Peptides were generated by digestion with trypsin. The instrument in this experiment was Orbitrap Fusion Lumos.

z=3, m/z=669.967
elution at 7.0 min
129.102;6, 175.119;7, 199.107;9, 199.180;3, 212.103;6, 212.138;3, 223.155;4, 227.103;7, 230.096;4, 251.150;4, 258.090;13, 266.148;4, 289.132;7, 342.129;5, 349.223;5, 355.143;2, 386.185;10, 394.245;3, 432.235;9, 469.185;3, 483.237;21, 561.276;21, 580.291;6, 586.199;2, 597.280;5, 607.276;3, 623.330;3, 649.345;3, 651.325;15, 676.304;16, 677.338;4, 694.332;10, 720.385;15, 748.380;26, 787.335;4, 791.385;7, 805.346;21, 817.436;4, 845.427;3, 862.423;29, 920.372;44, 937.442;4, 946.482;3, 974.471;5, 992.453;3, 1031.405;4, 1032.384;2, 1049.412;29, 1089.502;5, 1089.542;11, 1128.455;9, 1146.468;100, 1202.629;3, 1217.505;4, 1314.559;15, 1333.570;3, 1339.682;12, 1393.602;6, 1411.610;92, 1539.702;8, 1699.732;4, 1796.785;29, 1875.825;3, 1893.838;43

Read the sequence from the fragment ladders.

The precursor's neutral mass is 2006.879 Da, given m/z 669.967 and charge 3+.

y ladder as read from the C-terminus, with water plus a proton (19.018) as the base:
y1 175.119: +156.101 = R
y3 432.235: +257.116 = possibly A + W, or E + Q
y4 561.276: +129.041 = E
y5 676.304: +115.028 = D
y6 805.346: +129.042 = E
y7 920.372: +115.026 = D
y8 1049.412: +129.040 = E
y9 1146.468: +97.056 = P
y10 1217.505: +71.037 = A
y11 1314.559: +97.054 = P
y12 1411.610: +97.051 = P
y13 1539.702: +128.092 = K
y14 1699.732: +160.030 = C(+57.02)
y15 1796.785: +97.053 = P
y16 1893.838: +97.053 = P
Delta (MH+ - last y): 114.05 = tentatively N, or G + G

Reading from the N-terminal end, the b series starts at a proton (1.007):
b 212.103: +211.096 = possibly N + P
b 469.185: +257.082 = possibly C(+57.02) + P, or E + Q
b 597.280: +128.095 = K
b 694.332: +97.052 = P
b 791.385: +97.053 = P
b 862.423: +71.038 = A

What the steps support is <gap 114.05>PPC(cam)KPPAPEDEDE<gap 257.116>R; they leave the rest open.

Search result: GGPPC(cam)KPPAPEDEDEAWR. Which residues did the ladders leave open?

114.05: GG, 114.043 by calculation
257.116: AW, 257.116 by calculation
Whole peptide: calculated 2006.879 Da, measured 2006.879.

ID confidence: confident
Marked peaks:
175.119  y1
432.235  y3
561.276  y4
676.304  y5
805.346  y6
920.372  y7
1049.412  y8
1146.468  y9
1217.505  y10
1314.559  y11
1411.610  y12
1539.702  y13
1699.732  y14
1796.785  y15
1893.838  y16
212.103  b3
469.185  b5
597.280  b6
694.332  b7
791.385  b8
862.423  b9
787.335  y6-H2O
1031.405  y8-H2O
1032.384  y8-NH3
1128.455  y9-H2O
1393.602  y12-H2O
1875.825  y16-H2O
199.107  internal PE-CO
227.103  internal PE
230.096  internal PC(cam)-CO
258.090  internal PC(cam)
266.148  internal PPA
289.132  internal C(cam)K
342.129  internal PED
355.143  internal PPC(cam)
386.185  internal PC(cam)K
394.245  internal KPPA
483.237  internal PPC(cam)K
580.291  internal PPC(cam)KP
586.199  internal PEDED
651.325  internal PC(cam)KPPA
677.338  internal PPC(cam)KPP